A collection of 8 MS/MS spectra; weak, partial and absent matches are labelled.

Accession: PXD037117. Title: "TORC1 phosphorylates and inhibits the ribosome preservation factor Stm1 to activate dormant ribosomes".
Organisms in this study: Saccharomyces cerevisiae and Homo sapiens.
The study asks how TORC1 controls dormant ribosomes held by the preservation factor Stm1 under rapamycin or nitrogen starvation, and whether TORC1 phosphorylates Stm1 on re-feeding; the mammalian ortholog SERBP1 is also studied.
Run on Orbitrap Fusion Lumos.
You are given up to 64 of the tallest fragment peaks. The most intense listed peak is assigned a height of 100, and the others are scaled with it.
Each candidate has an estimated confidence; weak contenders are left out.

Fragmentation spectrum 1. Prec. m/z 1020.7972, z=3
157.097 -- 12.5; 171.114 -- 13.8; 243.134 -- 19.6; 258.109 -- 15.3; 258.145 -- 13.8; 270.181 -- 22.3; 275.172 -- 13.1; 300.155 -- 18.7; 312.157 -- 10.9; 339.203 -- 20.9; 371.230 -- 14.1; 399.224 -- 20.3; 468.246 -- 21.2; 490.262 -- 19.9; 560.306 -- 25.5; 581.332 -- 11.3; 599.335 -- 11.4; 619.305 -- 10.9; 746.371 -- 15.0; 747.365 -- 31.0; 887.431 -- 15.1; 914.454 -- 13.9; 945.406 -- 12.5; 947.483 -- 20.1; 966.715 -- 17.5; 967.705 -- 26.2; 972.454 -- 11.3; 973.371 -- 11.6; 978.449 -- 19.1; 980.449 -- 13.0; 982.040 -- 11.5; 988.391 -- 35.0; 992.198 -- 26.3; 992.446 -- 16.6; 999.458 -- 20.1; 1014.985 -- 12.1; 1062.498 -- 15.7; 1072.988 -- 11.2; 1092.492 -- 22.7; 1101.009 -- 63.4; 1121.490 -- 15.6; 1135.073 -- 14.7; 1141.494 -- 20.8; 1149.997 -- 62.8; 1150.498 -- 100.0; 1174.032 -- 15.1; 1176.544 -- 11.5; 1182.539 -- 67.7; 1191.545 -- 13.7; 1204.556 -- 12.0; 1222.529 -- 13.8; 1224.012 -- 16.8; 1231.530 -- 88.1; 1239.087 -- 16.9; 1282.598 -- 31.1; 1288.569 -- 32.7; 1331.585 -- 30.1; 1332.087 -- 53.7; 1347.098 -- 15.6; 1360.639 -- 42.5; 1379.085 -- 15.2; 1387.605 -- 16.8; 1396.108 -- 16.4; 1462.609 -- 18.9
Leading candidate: VGLESLYGDELNSRS[Phospho]PSNDSLQESQQK 0.75; alternatively VGLESLYGDELNS[Phospho]RSPSNDSLQESQQK 0.20
The site of the modification is ambiguous.
Labelled peaks, assuming the first: 1150.498 y20^2 iso1, 1231.530 y21^2, 1182.539 y21-H3PO4^2, 1149.997 y20^2, 1332.087 y23^2 iso1, 1360.639 y12, 1282.598 y23-H3PO4^2, 747.365 y6, 1331.585 y23^2, 270.181 b3, 468.246 b5-H2O, 1141.494 y20-NH3^2, 399.224 b4, 947.483 y8, 999.458 y17^2, 490.262 y4, 243.134 LE internal, 300.155 GLE internal, 1239.087 y22-H3PO4^2, 1387.605 y24-NH3^2, 1396.108 y24^2, 1062.498 y9, 1121.490 y19^2, 258.109 QE internal, 371.230 a4, 171.114 GL internal, 258.145 y2-NH3, 1222.529 y21-H2O^2, 275.172 y2, 157.097 b2, 1014.985 y18-H3PO4^2, 599.335 b6, 581.332 b6-H2O, 619.305 y5

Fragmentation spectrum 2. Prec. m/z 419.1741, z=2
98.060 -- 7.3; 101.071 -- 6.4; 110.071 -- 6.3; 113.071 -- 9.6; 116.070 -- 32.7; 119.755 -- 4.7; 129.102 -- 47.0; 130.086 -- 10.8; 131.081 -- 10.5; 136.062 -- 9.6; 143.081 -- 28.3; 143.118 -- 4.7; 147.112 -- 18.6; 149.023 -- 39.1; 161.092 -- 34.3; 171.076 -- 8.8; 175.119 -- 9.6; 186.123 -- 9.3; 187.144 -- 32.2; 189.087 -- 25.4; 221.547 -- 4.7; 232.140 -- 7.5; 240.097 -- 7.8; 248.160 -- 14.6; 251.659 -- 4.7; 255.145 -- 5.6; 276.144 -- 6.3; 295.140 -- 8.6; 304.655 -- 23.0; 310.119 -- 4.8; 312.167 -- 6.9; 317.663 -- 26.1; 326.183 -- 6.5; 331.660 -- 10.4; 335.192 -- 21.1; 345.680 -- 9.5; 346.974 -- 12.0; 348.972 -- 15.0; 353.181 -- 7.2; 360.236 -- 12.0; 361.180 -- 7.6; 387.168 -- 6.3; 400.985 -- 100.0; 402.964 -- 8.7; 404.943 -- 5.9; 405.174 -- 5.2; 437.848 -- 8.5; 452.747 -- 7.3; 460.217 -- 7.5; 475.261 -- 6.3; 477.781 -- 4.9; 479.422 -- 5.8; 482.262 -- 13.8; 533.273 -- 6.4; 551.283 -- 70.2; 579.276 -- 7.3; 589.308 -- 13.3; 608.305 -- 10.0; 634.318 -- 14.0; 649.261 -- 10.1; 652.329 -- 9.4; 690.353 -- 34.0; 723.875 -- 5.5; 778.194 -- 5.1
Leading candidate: STS[Phospho]FSTK 0.99
Theoretical neutral mass: 836.3317 Da | Bonds covered: 5 of 6 | Order not fixed by the main ion series: S1-T2
Labelled peaks: 551.283 y5-H3PO4, 129.102 y1-H2O, 161.092 a2, 189.087 b2, 335.192 y3, 147.112 y1, 248.160 y2, 482.262 y4, 130.086 y1-NH3, 649.261 y5, 652.329 y6-H3PO4, 171.076 b2-H2O, 276.144 y5-H3PO4^2, 405.174 b4-H3PO4

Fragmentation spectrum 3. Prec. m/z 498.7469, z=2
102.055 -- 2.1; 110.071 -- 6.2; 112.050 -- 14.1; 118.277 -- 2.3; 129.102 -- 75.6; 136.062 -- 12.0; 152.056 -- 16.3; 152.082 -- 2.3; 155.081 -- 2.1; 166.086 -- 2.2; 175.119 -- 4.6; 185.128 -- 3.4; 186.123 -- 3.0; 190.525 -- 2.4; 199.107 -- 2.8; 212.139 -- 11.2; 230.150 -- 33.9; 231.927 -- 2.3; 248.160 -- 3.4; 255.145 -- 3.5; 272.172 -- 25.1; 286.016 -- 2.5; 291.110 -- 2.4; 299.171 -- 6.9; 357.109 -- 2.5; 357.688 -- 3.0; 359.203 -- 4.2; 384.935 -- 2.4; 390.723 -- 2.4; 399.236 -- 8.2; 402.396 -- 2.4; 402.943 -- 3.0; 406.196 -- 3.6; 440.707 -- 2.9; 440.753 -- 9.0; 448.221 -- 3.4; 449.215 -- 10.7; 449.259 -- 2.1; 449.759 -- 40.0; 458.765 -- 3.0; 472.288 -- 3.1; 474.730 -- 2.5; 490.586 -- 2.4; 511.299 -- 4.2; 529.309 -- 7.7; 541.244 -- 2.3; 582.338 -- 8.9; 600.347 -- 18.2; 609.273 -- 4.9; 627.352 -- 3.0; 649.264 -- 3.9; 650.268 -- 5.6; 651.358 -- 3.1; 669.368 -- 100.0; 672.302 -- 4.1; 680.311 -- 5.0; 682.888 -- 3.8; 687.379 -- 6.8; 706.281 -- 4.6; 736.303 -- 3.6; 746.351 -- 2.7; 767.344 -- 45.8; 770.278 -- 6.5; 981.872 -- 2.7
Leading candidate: TKS[Phospho]AGLSPR 0.95
Theoretical neutral mass: 995.4801 Da | Bonds covered: 8 of 8 | Order not fixed by the main ion series: none
Labelled peaks: 669.368 y7-H3PO4, 767.344 y7, 449.759 precursor-H3PO4^2, 230.150 b2, 272.172 y2, 600.347 y6, 212.139 b2-H2O, 582.338 y6-H2O, 399.236 y8-H3PO4^2, 529.309 y5, 299.171 b3-H3PO4, 175.119 y1, 511.299 y5-H2O, 359.203 y3, 255.145 y2-NH3, 448.221 y8^2, 472.288 y4, 627.352 b7-H3PO4

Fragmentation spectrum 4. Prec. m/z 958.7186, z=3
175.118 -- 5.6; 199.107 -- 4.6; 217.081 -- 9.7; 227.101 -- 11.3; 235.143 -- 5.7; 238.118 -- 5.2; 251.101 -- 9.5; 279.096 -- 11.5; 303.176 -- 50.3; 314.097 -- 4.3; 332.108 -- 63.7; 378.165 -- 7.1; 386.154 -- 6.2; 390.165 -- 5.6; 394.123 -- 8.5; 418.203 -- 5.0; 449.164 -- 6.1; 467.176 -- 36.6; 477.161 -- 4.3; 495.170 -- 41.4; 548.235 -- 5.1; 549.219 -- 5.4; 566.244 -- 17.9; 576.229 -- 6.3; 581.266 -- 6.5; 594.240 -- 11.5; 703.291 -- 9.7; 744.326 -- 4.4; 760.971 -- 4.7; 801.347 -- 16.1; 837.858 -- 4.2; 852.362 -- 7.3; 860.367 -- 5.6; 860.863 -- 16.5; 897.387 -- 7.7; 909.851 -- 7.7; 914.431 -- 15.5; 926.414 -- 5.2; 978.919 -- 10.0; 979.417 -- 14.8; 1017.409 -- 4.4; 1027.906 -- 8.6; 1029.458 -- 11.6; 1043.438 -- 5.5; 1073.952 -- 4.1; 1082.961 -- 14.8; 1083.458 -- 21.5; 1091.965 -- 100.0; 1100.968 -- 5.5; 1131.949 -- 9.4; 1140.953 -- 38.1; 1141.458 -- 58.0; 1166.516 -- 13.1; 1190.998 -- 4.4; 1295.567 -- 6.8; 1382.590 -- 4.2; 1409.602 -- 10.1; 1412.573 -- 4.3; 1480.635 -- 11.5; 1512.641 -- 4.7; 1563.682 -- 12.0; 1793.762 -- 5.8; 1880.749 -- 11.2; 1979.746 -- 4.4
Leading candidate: TDDYVPEYTET[Phospho]ANEHDLGYYDQR 0.70; alternatively TDDYVPEYT[Phospho]ETANEHDLGYYDQR 0.25
The site of the modification is ambiguous.
Labelled peaks, assuming the first: 1091.965 y18-H3PO4^2, 332.108 b3, 1141.458 y18^2 iso1, 303.176 y2, 495.170 b4, 1140.953 y18^2, 467.176 a4, 566.244 a5, 801.347 y6, 914.431 y7, 979.417 y16-H3PO4^2 iso1, 1166.516 y9, 1563.682 y13-H3PO4, 1029.458 y8, 279.096 DY internal, 594.240 b5, 1480.635 y12, 227.101 PE internal, 1409.602 y11, 978.919 y16-H3PO4^2, 217.081 b2, 251.101 DY-CO internal, 1131.949 y18-H2O^2, 1027.906 y16^2, 394.123 DDY internal, 378.165 DYV internal, 1295.567 y10, 581.266 y4, 576.229 b5-H2O, 1793.762 y15-H3PO4, 390.165 PEY internal, 175.118 y1, 1043.438 y17-H3PO4^2, 418.203 y3, 199.107 PE-CO internal, 744.326 y5, 314.097 b3-H2O, 477.161 b4-H2O

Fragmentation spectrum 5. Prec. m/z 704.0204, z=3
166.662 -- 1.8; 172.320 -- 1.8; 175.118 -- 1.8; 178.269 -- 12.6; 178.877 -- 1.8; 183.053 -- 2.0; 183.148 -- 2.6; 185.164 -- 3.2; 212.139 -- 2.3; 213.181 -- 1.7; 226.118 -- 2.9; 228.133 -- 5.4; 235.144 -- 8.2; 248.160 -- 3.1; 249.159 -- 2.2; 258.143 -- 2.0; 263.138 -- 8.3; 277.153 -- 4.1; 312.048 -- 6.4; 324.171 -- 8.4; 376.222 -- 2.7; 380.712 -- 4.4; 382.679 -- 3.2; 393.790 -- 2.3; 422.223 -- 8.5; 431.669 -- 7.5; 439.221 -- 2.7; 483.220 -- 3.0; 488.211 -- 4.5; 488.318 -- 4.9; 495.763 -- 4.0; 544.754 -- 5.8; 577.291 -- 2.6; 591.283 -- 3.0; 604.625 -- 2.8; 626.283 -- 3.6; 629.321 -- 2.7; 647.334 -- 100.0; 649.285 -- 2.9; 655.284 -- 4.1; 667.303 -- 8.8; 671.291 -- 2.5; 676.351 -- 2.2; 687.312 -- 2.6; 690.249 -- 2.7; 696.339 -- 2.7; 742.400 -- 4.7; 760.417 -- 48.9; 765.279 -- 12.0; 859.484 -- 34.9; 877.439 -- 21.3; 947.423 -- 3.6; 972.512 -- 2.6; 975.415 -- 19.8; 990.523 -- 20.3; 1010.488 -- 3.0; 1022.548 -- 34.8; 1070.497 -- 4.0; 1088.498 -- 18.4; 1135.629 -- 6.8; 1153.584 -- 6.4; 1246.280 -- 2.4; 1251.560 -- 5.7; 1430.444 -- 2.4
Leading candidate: VQES[Phospho]PSGPLIYVLPQSSTK 0.80; alternatively VQESPS[Phospho]GPLIYVLPQSSTK 0.15
The site of the modification is ambiguous.
Labelled peaks, assuming the first: 647.334 y6, 760.417 y7, 859.484 y8, 1022.548 y9, 877.439 y16^2, 990.523 b10-H3PO4, 975.415 b9, 1088.498 b10, 765.279 b7, 667.303 b7-H3PO4, 422.223 y4, 324.171 y6^2, 263.138 YV internal, 235.144 YV-CO internal, 1135.629 y10, 1153.584 b11-H3PO4, 1251.560 b11, 228.133 b2, 742.400 y7-H2O, 380.712 y7^2, 277.153 IY internal, 1070.497 b10-H2O, 947.423 a9, 248.160 y2, 226.118 PQ internal, 629.321 y6-H2O, 690.249 b6-H2O, 376.222 IYV internal, 249.159 IY-CO internal

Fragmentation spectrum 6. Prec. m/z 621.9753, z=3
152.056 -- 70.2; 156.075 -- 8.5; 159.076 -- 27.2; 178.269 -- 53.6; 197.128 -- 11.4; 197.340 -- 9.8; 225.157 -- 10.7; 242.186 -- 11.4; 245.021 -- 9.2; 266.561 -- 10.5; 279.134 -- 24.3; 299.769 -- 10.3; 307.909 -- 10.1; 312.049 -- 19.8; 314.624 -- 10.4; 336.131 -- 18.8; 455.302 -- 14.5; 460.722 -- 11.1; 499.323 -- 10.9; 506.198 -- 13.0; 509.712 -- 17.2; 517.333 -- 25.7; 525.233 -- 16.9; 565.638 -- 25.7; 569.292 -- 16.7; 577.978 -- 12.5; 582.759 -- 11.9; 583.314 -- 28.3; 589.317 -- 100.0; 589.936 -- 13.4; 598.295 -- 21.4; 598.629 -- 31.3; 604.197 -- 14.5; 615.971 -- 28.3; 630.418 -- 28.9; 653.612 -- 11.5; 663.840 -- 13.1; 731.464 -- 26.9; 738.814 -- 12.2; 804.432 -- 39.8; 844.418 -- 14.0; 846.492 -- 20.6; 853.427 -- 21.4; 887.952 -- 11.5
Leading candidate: not identified

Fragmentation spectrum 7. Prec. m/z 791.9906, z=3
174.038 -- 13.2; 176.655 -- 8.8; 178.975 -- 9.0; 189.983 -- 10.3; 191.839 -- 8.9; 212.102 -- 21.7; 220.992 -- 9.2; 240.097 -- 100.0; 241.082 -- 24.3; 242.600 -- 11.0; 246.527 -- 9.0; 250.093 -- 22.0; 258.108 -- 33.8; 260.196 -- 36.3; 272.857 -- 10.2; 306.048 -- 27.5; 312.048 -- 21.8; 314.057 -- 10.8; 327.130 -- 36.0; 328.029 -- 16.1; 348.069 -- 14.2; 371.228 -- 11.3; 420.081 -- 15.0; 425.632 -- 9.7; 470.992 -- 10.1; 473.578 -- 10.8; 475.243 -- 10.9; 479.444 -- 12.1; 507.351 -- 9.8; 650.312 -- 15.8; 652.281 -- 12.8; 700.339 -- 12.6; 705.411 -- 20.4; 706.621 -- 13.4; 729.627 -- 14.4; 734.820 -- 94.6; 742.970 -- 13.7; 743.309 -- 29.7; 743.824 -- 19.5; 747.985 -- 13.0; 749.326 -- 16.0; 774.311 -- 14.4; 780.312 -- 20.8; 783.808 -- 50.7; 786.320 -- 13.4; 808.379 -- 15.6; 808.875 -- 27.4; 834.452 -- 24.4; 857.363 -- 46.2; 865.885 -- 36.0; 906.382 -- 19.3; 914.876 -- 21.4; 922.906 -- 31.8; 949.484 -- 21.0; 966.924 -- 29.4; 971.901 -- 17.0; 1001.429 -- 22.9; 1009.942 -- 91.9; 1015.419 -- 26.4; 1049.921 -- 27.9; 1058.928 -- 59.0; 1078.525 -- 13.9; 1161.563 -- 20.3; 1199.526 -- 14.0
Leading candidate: EQSSNDSETHT[Phospho]EDESTKELK 0.50; alternatively EQSSNDSET[Phospho]HTEDESTKELK 0.40
The site of the modification is ambiguous.
Labelled peaks, assuming the first: 240.097 b2-H2O, 1009.942 y18-H3PO4^2, 1058.928 y18^2, 857.363 y14^2, 260.196 y2, 327.130 b3-H2O, 865.885 y15-H3PO4^2, 258.108 b2, 922.906 y16-H3PO4^2, 1049.921 y18-H2O^2, 808.875 y14-H3PO4^2 iso1, 1015.419 y17^2, 834.452 y7, 241.082 b2-NH3, 914.876 y15^2, 949.484 y8, 705.411 y6, 1161.563 y10-H3PO4, 971.901 y16^2, 749.326 y12^2, 808.379 y14-H3PO4^2, 1078.525 y9, 786.320 precursor-NH3^3, 700.339 y12-H3PO4^2, 371.228 y3-H2O, 475.243 y8^2

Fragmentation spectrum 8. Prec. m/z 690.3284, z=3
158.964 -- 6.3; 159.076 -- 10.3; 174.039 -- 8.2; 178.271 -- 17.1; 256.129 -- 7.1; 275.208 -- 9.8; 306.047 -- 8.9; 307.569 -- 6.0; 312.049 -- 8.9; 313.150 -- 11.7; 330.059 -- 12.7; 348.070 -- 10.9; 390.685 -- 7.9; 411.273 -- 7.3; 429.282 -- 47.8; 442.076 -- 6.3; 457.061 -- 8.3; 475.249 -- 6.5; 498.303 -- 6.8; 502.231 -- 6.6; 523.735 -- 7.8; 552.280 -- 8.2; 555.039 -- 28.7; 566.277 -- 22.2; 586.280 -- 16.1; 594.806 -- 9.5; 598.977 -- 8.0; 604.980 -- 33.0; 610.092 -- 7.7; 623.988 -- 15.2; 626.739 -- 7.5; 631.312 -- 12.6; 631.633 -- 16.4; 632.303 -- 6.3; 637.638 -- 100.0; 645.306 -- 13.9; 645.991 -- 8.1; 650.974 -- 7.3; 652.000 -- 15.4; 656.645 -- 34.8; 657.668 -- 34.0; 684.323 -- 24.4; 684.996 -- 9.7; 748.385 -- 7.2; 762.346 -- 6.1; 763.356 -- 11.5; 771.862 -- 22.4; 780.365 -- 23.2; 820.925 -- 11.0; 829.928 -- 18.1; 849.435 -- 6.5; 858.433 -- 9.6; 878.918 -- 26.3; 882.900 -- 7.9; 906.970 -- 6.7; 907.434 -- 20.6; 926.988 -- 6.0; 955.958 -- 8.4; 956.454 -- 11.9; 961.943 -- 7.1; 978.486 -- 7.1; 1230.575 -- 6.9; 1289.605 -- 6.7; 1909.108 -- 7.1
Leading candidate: TGPGPEINKEEHPSS[Phospho]PGKK 0.98
Theoretical neutral mass: 2067.9626 Da | Bonds covered: 9 of 18 | Order not fixed by the main ion series: P5-E10, E11-H12, P13-S15, P16-G17
Labelled peaks: 637.638 y17^3, 429.282 y4, 656.645 y18^3, 657.668 precursor-H3PO4^3, 878.918 y15^2, 684.323 precursor-H2O^3, 780.365 y7, 771.862 b15-H3PO4^2, 907.434 y16^2, 829.928 y15-H3PO4^2, 645.306 b12^2, 956.454 y17^2 iso1, 313.150 b4, 159.076 b2, 275.208 y2, 858.433 y16-H3PO4^2, 955.958 y17^2, 390.685 y7^2, 523.735 y9^2, 411.273 y4-H2O, 256.129 b3, 961.943 b18^2, 498.303 y5-H3PO4, 906.970 y17-H3PO4^2, 1289.605 b12, 762.346 y7-H2O